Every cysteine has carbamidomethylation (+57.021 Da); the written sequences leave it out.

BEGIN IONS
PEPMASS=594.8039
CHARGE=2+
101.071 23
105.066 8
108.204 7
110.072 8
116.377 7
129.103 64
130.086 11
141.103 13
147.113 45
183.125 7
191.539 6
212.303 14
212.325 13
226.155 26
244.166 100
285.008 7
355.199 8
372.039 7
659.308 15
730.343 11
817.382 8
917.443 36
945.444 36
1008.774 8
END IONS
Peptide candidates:
1. (+26.02)-RAEFEASQPK (0.80)
Precursor neutral mass: 1187.593 Da
Peak annotations:
101.07  Q immonium
129.10  y1-H2O+
130.09  y1-NH3+
147.11  y1+
183.13  b1+
226.16  y2-H2O+
244.17  y2+
355.20  y3-NH3+
659.31  b5+
730.34  b6+
817.38  b7+
917.44  y8-H2O+
945.44  b8+

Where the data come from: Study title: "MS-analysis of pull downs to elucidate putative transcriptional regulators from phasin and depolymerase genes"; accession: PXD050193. The sample material stems from Cupriavidus necator H16. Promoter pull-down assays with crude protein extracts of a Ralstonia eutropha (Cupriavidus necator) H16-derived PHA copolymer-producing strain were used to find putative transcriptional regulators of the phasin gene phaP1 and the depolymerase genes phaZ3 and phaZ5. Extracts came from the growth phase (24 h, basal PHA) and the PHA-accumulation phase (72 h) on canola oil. Sample details: strain: Re2058/pCB113 (derived from H16); material: promoter pull-down eluate from crude protein extract; medium: mineral salts medium with canola oil and urea; treatment: promoter DNA pull-down. enzyme=trypsin. The mass spectrometer was Q Exactive HF. Peaks come from MaxQuant's processed lists, in which most multiply charged fragments are given as 1+.